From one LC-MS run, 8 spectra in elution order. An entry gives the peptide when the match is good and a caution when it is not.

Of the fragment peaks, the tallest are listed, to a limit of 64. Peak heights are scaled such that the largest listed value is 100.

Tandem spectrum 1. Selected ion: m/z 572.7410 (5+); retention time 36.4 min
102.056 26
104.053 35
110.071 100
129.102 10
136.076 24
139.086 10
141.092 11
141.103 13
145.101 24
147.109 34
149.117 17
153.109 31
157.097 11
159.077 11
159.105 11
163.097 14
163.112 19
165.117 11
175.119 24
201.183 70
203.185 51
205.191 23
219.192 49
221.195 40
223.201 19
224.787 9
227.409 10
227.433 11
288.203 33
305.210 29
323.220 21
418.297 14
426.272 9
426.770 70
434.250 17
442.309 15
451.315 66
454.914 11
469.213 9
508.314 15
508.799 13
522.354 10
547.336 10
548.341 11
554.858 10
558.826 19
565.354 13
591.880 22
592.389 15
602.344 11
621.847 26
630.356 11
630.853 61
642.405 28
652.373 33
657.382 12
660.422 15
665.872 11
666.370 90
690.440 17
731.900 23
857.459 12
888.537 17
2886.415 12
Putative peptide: (itraq8)-K(itraq8)DYTSGAMLTGELK(itraq8)K(itraq8) with an M+1 precursor
Confidence in the match: confident, 99%
Intensity explained: 37%
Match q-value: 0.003
Protein match: Tryptophan--tRNA ligase, cytoplasmic (WARS1, A0A452FVM4)
Species: Capra hircus
Measured neutral mass: 2858.669 Da (M+1 peak)
Order not shown by the fragments: K1-D2, Y3-T4, G11-L13
Ion assignments: b7^2+ = 666.370; b2^2+ = 426.770; y1 = 451.315; b6^2+ = 630.853; imm(M) = 104.053; intact tag = 305.210; y6^2+ = 642.405; b6-H2O^2+ = 621.847; imm(E) = 102.056; imm(Y) = 136.076; b8^2+ = 731.900; y5^2+ = 591.880; b4^2+ = 558.826; y7-NH3^2+ = 690.440; y2^2+ = 442.309; b5^2+ = 602.344; y4-NH3^2+ = 554.858

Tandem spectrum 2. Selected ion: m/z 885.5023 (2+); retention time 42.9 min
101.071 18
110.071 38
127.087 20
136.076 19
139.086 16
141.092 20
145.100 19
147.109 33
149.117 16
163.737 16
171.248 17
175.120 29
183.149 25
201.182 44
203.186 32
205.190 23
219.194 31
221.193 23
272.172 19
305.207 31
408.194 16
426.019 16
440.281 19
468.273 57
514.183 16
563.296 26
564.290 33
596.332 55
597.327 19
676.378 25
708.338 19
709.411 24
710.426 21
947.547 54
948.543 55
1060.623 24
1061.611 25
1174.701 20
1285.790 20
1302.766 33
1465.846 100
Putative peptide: (itraq8)-YQILPLHSQ(deam)IPR
Confidence in the match: leaning, 70%
Measured neutral mass: 1768.990 Da
Ion assignments: b1 = 468.273; b2 = 596.332; y8 = 948.543; imm(H) = 110.071; y11 = 1302.766; y1 = 175.120; y9 = 1061.611; b3 = 709.411; y10 = 1174.701; imm(Y) = 136.076; a1 = 440.281; y2 = 272.172; imm(Q) = 101.071

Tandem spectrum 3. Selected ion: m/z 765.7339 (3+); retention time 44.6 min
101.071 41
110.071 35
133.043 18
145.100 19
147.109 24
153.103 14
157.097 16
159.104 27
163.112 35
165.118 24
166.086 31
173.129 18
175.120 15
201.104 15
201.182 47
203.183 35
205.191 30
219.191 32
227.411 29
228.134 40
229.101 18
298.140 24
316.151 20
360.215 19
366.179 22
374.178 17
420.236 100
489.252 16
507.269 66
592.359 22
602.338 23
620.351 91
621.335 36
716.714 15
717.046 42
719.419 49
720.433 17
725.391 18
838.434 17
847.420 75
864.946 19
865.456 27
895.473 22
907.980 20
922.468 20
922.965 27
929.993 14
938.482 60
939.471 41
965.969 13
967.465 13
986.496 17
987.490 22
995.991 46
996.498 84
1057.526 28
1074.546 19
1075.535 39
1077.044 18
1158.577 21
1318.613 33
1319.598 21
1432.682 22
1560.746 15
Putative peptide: (itraq8)-DSIVQLC(cam)TARPERPMAF
Confidence in the match: leaning, 80%
Measured neutral mass: 2294.180 Da
Ion assignments: b1 = 420.236; b3 = 620.351; y7 = 847.420; b2 = 507.269; y16^2+ = 938.482; b4 = 719.419; imm(Q) = 101.071; y11-NH3 = 1318.613; y1 = 166.086; y9-NH3 = 1057.526; b3-H2O = 602.338; a3 = 592.359; y10-NH3 = 1158.577; y9 = 1074.546; imm(C(cam)) = 133.043; y14^2+ = 838.434; y8-NH3 = 986.496; b2-H2O = 489.252

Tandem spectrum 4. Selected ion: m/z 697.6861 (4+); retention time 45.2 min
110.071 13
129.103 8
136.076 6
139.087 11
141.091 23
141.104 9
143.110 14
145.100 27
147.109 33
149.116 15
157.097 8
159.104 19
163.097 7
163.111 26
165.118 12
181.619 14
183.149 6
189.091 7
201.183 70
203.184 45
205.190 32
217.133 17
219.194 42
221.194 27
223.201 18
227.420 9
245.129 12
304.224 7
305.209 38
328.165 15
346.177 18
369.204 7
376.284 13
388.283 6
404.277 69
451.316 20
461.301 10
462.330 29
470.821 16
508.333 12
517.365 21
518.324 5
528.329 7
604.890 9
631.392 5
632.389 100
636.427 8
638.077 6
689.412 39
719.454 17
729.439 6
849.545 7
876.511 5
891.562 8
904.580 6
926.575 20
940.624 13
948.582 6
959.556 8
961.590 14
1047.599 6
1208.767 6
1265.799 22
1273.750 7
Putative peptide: (itraq8)-VLDPFTIK(itraq8)PLD(cam)K(itraq8)K(itraq8)
Confidence in the match: fairly confident, 90%
Intensity explained: 30%
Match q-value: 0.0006
Protein match: Transketolase (TKT, A0A8C2SJN3)
Species: Capra hircus
Measured neutral mass: 2786.715 Da
Order not shown by the fragments: T6-I7, P9-L10, D11-K12
Ion assignments: b3 = 632.389; b1 = 404.277; intact tag = 305.209; y5 = 1265.799; b2 = 517.365; y1 = 451.316; y10^3+ = 719.454; a1 = 376.284; b6-H2O = 959.556; PFTIK(itraq8) internal = 891.562; y3^2+ = 528.329; y6^2+ = 849.545; y8^3+ = 638.077; b4 = 729.439; b5 = 876.511

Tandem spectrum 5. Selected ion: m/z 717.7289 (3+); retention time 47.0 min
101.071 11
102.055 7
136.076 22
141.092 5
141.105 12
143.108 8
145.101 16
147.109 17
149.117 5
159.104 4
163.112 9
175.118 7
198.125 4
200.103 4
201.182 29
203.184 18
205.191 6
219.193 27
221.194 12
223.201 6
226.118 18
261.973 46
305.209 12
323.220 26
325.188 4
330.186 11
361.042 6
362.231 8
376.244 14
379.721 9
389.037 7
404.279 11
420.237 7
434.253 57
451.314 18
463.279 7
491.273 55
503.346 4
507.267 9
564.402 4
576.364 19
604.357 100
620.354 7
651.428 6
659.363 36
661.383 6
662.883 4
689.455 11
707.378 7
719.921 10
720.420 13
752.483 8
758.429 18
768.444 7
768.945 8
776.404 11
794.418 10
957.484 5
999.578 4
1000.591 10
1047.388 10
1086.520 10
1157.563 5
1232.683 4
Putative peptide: (itraq8)-DSISSYEAQITSLK(itraq8) with an M+1 precursor
Confidence in the match: fairly confident, 90%
Intensity explained: 17%
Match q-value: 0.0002
Measured neutral mass: 2150.165 Da (M+1 peak)
Order not shown by the fragments: Q9-I10
Ion assignments: imm(Y) = 136.076; y1 = 451.314; b5-H2O = 776.404; imm(Q) = 101.071; b5 = 794.418; b7 = 1086.520; b2 = 507.267; y4 = 752.483; b3 = 620.354; b4 = 707.378; b1 = 420.237; imm(E) = 102.055; y3 = 651.428; b8 = 1157.563; b6 = 957.484; y2 = 564.402

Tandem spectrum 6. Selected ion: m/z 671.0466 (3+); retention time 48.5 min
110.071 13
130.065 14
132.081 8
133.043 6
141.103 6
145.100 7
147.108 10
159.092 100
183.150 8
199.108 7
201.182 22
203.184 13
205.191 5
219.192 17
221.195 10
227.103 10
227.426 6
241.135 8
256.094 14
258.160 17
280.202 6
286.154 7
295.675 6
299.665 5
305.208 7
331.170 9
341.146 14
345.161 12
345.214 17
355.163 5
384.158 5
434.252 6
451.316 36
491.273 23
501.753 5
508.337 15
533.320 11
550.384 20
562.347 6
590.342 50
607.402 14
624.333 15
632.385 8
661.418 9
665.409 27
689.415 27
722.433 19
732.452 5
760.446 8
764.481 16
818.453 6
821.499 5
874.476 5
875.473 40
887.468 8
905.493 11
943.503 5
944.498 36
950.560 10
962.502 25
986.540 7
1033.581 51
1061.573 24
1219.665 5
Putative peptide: (itraq8)-E(cam)VVADSVWVDVK(itraq8)
Confidence in the match: leaning, 75%
Measured neutral mass: 2010.118 Da
Ion assignments: imm(W) = 159.092; a7 = 1033.581; b2 = 590.342; b5 = 875.473; y1 = 451.316; b6-H2O = 944.498; y3 = 665.409; b3 = 689.415; b6 = 962.502; b7 = 1061.573; b1 = 491.273; y2 = 550.384; VW-CO internal = 258.160; y4 = 764.481; y5 = 950.560; a3 = 661.418; b4 = 760.446; VW internal = 286.154; a2 = 562.347; a4 = 732.452

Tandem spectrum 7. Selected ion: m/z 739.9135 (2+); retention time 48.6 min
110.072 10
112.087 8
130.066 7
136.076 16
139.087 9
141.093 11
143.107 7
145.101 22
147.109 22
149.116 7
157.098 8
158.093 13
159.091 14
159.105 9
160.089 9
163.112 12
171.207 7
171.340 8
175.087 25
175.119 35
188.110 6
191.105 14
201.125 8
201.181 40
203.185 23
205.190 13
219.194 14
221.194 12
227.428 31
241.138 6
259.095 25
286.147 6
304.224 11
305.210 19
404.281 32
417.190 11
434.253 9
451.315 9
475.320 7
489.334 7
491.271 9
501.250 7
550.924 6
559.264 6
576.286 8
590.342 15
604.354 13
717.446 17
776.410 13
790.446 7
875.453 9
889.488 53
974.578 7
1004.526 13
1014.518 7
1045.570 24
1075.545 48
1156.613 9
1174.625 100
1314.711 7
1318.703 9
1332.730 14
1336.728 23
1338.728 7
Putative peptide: (itraq8)-VADISLAAW(ox)GR
Confidence in the match: leaning, 75%
Measured neutral mass: 1477.812 Da
Ion assignments: y8 = 889.488; y10 = 1075.545; y1 = 175.119; b1 = 404.281; intact tag = 305.210; b3 = 590.342; imm(W) = 159.091; y9 = 1004.526; y7 = 776.410; y1-NH3 = 158.093; y3-NH3 = 417.190; imm(R-NH3) = 112.087; y5 = 576.286; b2 = 475.320; b5 = 790.446; b7 = 974.578; y5-NH3 = 559.264

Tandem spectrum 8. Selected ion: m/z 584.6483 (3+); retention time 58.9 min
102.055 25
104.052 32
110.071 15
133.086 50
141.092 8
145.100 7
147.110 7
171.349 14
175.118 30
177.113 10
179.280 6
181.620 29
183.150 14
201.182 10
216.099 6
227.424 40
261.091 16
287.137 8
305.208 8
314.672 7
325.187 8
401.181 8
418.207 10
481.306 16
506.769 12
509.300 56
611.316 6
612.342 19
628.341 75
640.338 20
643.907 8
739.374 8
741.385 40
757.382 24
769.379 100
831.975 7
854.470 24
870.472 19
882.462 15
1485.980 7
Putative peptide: no confident match
Measured neutral mass: 1750.923 Da

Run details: This one is from Capra hircus. Sample details: strain: Anhui white goat; material: ovary; itraq mix: prepubertal and pubertal ovaries. Protein cleavage by trypsin. For these measurements the instrument was Q Exactive HF.